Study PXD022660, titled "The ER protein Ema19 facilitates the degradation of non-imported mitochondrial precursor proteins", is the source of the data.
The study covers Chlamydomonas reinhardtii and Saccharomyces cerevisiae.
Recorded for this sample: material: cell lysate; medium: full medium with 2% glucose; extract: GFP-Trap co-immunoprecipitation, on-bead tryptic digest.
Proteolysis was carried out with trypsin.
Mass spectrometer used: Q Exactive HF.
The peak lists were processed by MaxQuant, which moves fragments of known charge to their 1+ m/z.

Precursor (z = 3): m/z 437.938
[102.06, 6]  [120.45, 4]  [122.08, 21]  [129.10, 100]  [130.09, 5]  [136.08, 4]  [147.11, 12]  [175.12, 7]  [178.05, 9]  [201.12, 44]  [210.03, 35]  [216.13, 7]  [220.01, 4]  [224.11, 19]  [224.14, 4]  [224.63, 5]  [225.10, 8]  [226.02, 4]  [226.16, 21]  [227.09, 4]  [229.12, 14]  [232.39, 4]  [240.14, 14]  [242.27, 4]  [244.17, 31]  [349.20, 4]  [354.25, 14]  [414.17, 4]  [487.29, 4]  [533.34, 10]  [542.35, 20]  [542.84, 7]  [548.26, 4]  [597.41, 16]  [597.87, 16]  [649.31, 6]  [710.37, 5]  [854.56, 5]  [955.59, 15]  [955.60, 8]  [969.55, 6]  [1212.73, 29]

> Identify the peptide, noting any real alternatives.
VEKTEKPKKPK - very high

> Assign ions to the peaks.
* 147.11 = y1
* 244.17 = y2
* 597.41 = y5
* 854.56 = y7
* 955.59 = y8
* 542.35 = y9^2+
* 1212.73 = y10
* 229.12 = b2
* 129.10 = y1-H2O
* 130.09 = y1-NH3
* 226.16 = y2-H2O
* 354.25 = y3-H2O
* 533.34 = y9-H2O^2+
* 597.87 = y10-H2O^2+
* 349.20 = b6-H2O^2+
* 201.12 = a2
* 487.29 = KTEK internal
* 102.06 = Imm-E